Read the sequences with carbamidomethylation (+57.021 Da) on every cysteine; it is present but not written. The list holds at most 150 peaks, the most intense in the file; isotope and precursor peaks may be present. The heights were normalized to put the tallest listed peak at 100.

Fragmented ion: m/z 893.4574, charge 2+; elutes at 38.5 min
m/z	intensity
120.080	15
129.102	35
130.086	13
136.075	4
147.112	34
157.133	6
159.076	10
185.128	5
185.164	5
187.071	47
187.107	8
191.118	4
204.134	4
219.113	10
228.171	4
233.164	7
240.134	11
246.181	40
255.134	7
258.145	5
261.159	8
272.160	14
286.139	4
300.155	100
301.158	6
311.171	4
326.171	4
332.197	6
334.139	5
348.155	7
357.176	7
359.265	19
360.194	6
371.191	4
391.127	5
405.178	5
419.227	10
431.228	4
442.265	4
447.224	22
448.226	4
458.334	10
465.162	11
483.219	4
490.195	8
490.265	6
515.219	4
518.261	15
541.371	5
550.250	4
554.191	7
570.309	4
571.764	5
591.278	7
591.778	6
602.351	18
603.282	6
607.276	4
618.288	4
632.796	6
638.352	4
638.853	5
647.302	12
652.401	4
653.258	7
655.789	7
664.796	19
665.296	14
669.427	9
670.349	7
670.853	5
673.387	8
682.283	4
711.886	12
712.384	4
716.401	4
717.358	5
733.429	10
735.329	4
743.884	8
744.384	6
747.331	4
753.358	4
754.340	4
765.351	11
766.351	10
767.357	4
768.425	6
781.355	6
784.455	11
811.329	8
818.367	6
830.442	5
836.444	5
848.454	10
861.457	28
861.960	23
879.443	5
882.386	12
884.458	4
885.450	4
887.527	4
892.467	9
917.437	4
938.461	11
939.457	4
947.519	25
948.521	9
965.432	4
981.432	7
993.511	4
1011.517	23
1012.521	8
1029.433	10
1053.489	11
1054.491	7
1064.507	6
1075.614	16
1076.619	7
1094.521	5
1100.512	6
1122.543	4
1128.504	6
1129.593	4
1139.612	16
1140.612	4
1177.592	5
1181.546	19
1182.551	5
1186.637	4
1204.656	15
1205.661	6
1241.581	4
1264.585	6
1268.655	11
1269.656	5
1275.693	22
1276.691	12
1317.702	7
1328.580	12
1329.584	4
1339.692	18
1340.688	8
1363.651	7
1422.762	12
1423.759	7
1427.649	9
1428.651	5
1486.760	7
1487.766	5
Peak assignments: 120.080 -> immonium F, 129.102 -> y1-H2O, 130.086 -> y1-NH3, 136.075 -> immonium Y, 147.112 -> y1, 157.133 -> internal AL-CO, 159.076 -> a2, 185.128 -> internal AL, 187.071 -> b2, 191.118 -> internal FA-CO, 219.113 -> internal FA, 228.171 -> y2-H2O, 233.164 -> internal LF-CO, 240.134 -> internal EK-H2O, 246.181 -> y2, 258.145 -> internal EK, 261.159 -> internal LF, 272.160 -> a3, 300.155 -> b3, 301.158 -> b3 isotope, 332.197 -> internal ALF, 348.155 -> internal FAE, 359.265 -> y3, 360.194 -> internal M(+15.99)VI, 391.127 -> internal DQM(+15.99), 419.227 -> a4, 447.224 -> b4, 448.226 -> b4 isotope, 458.334 -> y4, 490.195 -> internal DQM(+15.99)V, 490.265 -> a5, 518.261 -> b5, 541.371 -> y5-CH4SO, 554.191 -> internal YDQM(+15.99), 570.309 -> y9++, 591.278 -> b10++, 591.778 -> b10++ isotope, 638.352 -> y11-CH4SO++, 638.853 -> y11-CH4SO++ isotope, 647.302 -> b6, 655.789 -> b11-H2O++, 664.796 -> b11++, 665.296 -> b11++ isotope, 669.427 -> y6-CH4SO, 670.349 -> y11++, 670.853 -> y11++ isotope, 711.886 -> y12-CH4SO++, 712.384 -> y12-CH4SO++ isotope, 716.401 -> y6-NH3, 733.429 -> y6, 743.884 -> y12++, 744.384 -> y12++ isotope, 784.455 -> y7-CH4SO, 830.442 -> y7-H2O, 848.454 -> y7, 861.457 -> parent-CH4SO++, 861.960 -> parent-CH4SO++ isotope, 884.458 -> parent-H2O++, 938.461 -> b8, 939.457 -> b8 isotope, 947.519 -> y8-CH4SO, 948.521 -> y8-CH4SO isotope, 993.511 -> y8-H2O, 1011.517 -> y8, 1012.521 -> y8 isotope, 1053.489 -> b9, 1054.491 -> b9 isotope, 1075.614 -> y9-CH4SO, 1076.619 -> y9-CH4SO isotope, 1139.612 -> y9, 1140.612 -> y9 isotope, 1181.546 -> b10, 1182.551 -> b10 isotope, 1204.656 -> y10-CH4SO, 1205.661 -> y10-CH4SO isotope, 1264.585 -> b11-CH4SO, 1268.655 -> y10, 1269.656 -> y10 isotope, 1275.693 -> y11-CH4SO, 1276.691 -> y11-CH4SO isotope, 1328.580 -> b11, 1329.584 -> b11 isotope, 1339.692 -> y11, 1340.688 -> y11 isotope, 1363.651 -> b12-CH4SO, 1422.762 -> y12-CH4SO, 1423.759 -> y12-CH4SO isotope, 1427.649 -> b12, 1428.651 -> b12 isotope, 1486.760 -> y12, 1487.766 -> y12 isotope
ID: DALFAEKYDQM(+15.99)VIVK
Est. probability: 0.99
Theoretical neutral mass: 1784.9019 Da
Precursor error: -0.9 ppm
Intensity explained: 76%
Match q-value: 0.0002
Species: Prevotella intermedia
Termini: one end was not made by the enzyme
Order not shown by the fragments: D1-A2

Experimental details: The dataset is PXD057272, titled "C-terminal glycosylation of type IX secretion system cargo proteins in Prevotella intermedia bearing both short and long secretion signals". Sample species: Prevotella intermedia ATCC 25611 = DSM 20706. Conditions of this sample: strain: ATCC 25611; medium: brain-heart infusion and tryptic soy broth with hemin, vitamin K and cysteine; time: 24 h growth. Cleaved with trypsin. Instrument = Orbitrap Fusion Lumos.